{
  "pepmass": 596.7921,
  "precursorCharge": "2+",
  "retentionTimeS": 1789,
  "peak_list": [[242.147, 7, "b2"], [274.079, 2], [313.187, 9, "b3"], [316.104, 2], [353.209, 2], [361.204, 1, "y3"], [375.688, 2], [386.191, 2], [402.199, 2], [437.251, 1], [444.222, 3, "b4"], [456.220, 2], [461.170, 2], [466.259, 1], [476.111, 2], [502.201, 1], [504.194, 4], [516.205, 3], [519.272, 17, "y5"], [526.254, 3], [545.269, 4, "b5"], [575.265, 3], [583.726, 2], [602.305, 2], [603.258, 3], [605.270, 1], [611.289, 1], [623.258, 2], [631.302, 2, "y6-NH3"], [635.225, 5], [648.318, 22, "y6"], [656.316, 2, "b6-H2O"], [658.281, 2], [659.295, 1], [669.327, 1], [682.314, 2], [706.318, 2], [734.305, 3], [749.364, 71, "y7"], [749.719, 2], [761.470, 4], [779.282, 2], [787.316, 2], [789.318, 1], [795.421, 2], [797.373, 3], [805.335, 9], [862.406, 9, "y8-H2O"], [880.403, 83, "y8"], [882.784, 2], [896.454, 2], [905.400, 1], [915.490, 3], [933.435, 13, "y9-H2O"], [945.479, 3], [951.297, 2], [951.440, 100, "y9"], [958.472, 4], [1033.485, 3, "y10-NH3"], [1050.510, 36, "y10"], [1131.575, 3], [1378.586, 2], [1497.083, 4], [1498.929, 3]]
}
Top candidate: (+43.01)-VVAMTETGDVK
Estimated probability: 0.85
Calculated mass: 1191.5805 Da
Error: -9.1 ppm
Bonds covered: 7 of 10
Protein match: Translation initiation factor 5A-like N-terminal domain-containing protein (PDIGIT_LOCUS13997, A0A9W4UTE0)
Residues: 459-469
Species: Periconia digitata
Order not fixed by the main ion series: T7-G8, D9-K11

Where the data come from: Species of origin: Periconia digitata. Experimental condition: strain: Y3 (CNCM I-4278); material: mycelium. Protein digestion was performed with trypsin. Instrument: timsTOF Pro.